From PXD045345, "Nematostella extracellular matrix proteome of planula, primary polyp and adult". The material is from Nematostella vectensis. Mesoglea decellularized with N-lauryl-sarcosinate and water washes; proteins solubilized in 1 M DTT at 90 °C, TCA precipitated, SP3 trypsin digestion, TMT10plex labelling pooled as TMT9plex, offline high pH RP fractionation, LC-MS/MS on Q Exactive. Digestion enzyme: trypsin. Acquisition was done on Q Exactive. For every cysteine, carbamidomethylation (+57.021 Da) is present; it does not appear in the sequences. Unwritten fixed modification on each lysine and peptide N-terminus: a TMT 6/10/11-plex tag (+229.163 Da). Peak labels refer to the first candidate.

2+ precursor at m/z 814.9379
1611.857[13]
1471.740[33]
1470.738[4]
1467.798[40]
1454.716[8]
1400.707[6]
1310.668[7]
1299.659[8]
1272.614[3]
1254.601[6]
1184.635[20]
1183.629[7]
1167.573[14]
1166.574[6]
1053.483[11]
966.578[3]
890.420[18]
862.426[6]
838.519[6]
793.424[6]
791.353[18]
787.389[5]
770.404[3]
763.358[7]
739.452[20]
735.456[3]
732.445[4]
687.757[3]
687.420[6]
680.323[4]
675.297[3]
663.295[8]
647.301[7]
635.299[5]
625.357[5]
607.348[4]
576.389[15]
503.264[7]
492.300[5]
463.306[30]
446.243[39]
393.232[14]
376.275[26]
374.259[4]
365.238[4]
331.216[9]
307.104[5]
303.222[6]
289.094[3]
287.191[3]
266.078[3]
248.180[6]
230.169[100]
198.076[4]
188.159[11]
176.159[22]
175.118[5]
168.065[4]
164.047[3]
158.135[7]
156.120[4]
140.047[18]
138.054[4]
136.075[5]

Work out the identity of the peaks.
136.075 -> immonium Y, 230.169 -> whole tag, 303.222 -> a1, 331.216 -> b1, 376.275 -> y1, 446.243 -> b2, 463.306 -> y2, 503.264 -> b3, 576.389 -> y3, 635.299 -> a4, 663.295 -> b4, 739.452 -> y4, 763.358 -> a5, 791.353 -> b5, 838.519 -> y5, 862.426 -> a6, 890.420 -> b6, 966.578 -> y6, 1053.483 -> b7, 1166.574 -> b8, 1183.629 -> y8

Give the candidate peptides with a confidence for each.
#1 TDGCQVYLSK, high

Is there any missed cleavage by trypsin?
Missed sites: 0.

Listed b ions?
b1, b2, b3, b4, b5, b6, b7 and b8.

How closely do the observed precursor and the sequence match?
Since the calculated m/z is 814.9395, the error works out to -2.0 ppm.